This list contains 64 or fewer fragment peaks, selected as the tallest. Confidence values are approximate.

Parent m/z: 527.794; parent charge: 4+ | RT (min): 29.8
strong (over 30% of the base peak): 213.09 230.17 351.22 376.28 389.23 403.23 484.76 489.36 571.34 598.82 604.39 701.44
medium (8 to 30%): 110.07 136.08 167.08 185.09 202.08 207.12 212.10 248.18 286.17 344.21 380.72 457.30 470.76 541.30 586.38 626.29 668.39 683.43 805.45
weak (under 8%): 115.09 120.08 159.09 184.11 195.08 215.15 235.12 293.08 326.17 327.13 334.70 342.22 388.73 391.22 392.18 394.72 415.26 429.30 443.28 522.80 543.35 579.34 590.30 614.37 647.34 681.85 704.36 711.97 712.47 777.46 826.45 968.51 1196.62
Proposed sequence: (tmt)-NINPHYLDPNPDLK(tmt)
Confidence: 80%
Also possible: (tmt)-NLNPHYLDPNPDLK(tmt) (15%)
Mass alone cannot separate the I and L versions.
Neutral mass: 2107.147 Da
Peak annotations, assuming the first:
376.28  y1
489.36  y2
604.39  y3
701.44  y4
351.22  y4^2+
344.21  b1
457.30  b2
571.34  b3
668.39  b4
805.45  b5
403.23  b5^2+
968.51  b6
484.76  b6^2+
541.30  b7^2+
1196.62  b8
598.82  b8^2+
647.34  b9^2+
704.36  b10^2+
586.38  y3-H2O
683.43  y4-H2O
342.22  y4-H2O^2+
394.72  b5-NH3^2+
590.30  b8-NH3^2+
429.30  a2
543.35  a3
777.46  a5
184.11  NP-CO internal
185.09  DP-CO internal
207.12  PH-CO internal
212.10  NP internal
213.09  DP internal
235.12  PH internal
326.17  LDP internal
327.13  DPN internal
392.18  YLD internal
626.29  PHYLD internal
110.07  immonium H
136.08  immonium Y
230.17  tag ion

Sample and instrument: The specimen is from Chryseobacterium sp. P567. The sample: strain: WX1; material: cells; time: 24 h; medium: doxycycline degradation medium. For digestion, trypsin was used. The measurements used Orbitrap Exploris 480 as the mass spectrometer and HCD for fragmentation.